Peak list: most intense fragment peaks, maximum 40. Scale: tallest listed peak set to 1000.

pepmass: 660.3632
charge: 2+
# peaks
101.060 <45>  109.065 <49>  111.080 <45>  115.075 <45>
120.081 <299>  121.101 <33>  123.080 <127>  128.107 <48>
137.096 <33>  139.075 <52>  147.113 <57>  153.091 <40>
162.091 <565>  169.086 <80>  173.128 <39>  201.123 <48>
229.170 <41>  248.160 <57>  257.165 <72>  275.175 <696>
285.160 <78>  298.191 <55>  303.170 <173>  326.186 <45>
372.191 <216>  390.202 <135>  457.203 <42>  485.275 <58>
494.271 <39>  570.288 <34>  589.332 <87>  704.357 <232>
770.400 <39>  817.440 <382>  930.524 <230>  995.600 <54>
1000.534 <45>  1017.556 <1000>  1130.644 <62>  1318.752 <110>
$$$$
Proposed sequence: [Acetyl]-FLSLLDNNITK
Probability: 0.80
Not ruled out: something unlisted (confidence 0.20)
Assignments: imm. F 120.081, y1 147.113, a1 162.091, int. LS-28 173.128, int. LS 201.123, y2 248.160, a2 275.175, b2-18 285.160, b2 303.170, b3-18 372.191, b3 390.202, int. LDNN 457.203, b4-18 485.275, y5 589.332, y6 704.357, y7 817.440, y8 930.524, y9-17 1000.534, y9 1017.556, y10 1130.644

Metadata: Species sampled: Nicotiana benthamiana. The sample: material: leaf nuclear fractions and isolated Cajal bodies; extract: fluorescence-activated sorted nuclei and particles, crosslink reversed; method: label-free, Orbitrap Exploris 480, top20 HCD; pooled peak list. Protease for the digest: trypsin. Peaks come from MaxQuant's processed lists, in which most multiply charged fragments are given as 1+.